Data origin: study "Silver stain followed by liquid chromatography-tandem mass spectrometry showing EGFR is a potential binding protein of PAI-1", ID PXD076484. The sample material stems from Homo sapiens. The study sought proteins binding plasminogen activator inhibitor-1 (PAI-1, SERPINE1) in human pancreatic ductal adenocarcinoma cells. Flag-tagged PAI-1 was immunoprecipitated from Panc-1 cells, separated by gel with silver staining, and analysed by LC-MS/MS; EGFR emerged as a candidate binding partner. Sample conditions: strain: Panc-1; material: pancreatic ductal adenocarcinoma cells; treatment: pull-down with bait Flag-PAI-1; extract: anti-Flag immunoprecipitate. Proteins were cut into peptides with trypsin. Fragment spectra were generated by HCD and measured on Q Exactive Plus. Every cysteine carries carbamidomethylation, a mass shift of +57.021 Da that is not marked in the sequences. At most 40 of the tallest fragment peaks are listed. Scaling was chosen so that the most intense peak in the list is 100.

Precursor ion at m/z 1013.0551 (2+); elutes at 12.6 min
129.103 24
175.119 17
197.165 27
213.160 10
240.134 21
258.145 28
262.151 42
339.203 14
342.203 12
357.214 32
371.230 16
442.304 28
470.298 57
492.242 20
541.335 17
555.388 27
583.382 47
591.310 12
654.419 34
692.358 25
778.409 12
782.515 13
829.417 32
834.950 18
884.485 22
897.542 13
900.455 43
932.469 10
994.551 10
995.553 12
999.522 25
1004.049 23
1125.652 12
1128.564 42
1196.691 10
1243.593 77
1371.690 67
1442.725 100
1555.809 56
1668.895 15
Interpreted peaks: y_1 = 175.119 | y_2 = 262.151 | y_4 = 492.242 | y_5 = 591.310 | y_6 = 692.358 | y_7 = 829.417 | y_8 = 900.455 | y_9 = 999.522 | y_10 = 1128.564 | y_11 = 1243.593 | y_12 = 1371.690 | y_13 = 1442.725 | y_14 = 1555.809 | y_14++ = 778.409 | y_15 = 1668.895 | y_15++ = 834.950 | y_16++ = 884.485 | b_2 = 258.145 | b_3 = 357.214 | b_4 = 470.298 | b_5 = 583.382 | b_6 = 654.419 | b_7 = 782.515 | b_8 = 897.542 | b_10 = 1125.652 | b_11 = 1196.691 | b_2-H2O = 240.134 | b_3-H2O = 339.203 | a_4 = 442.304 | a_5 = 555.388 | prec-H2O++ = 1004.049 | internal VI = 213.160 | internal EVI = 342.203
Ranking:
  KEVIIAKDEVAHTVTESR | 0.99
Mods: none; Precursor error: +2.7 ppm; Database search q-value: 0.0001; From protein: RAC-beta serine/threonine-protein kinase (AKT2, P31751); Precursor neutral mass: 2024.096 Da; Stretches of unproven order: K1-E2, T15-E16